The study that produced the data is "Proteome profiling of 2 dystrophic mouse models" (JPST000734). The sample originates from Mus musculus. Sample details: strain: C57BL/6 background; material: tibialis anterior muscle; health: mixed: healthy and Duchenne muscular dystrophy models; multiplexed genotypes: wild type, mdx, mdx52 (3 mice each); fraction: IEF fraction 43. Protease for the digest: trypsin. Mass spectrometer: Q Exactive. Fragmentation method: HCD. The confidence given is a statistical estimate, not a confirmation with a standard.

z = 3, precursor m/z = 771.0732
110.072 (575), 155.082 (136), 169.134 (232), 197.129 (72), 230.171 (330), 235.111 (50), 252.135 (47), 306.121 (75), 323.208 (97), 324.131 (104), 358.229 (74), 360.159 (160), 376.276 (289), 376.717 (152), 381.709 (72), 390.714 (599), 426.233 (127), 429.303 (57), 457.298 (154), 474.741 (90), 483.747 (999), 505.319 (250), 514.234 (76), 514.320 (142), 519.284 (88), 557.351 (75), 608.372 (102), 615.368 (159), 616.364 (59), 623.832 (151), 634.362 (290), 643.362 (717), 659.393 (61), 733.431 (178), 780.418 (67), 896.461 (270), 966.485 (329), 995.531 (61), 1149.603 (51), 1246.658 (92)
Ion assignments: [(376.28, "y(1)"), (505.32, "y(2)"), (634.36, "y(3)"), (733.43, "y(4)"), (896.46, "y(5)"), (995.53, "y(6)"), (1149.60, "y(8)"), (1246.66, "y(9)"), (623.83, "y(9)++"), (358.23, "b(2)"), (457.30, "b(3)"), (514.32, "b(4)"), (643.36, "b(5)"), (780.42, "b(6)"), (390.71, "b(6)++"), (426.23, "b(7)++"), (966.49, "b(8)"), (483.75, "b(8)++"), (381.71, "b(6)-H2O++"), (474.74, "b(8)-H2O++"), (429.30, "a(3)"), (615.37, "a(5)"), (155.08, "int. PG"), (169.13, "int. VP-CO"), (197.13, "int. VP"), (252.14, "int. PGP"), (306.12, "int. GEH-H2O"), (324.13, "int. GEH"), (360.16, "int. PVM(diox)"), (514.23, "int. PGPVM(diox)"), (110.07, "imm. H"), (230.17, "intact tag")]
Candidate: (tmt)-AGVGEHADVPGPVM(diox)VEEK(tmt)
Reliability: high
Other contenders: none
Modifications: a TMT 6/10/11-plex tag on the N-terminus, dioxidation on M14 and a TMT 6/10/11-plex tag on K18
Theoretical neutral mass: 2310.1931 Da
Error: +2.0 ppm
Cleavages seen: 15 of 17
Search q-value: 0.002
Neutral mass: 2310.198 Da
Residues whose order the peaks leave open: A1-G2, G11-P12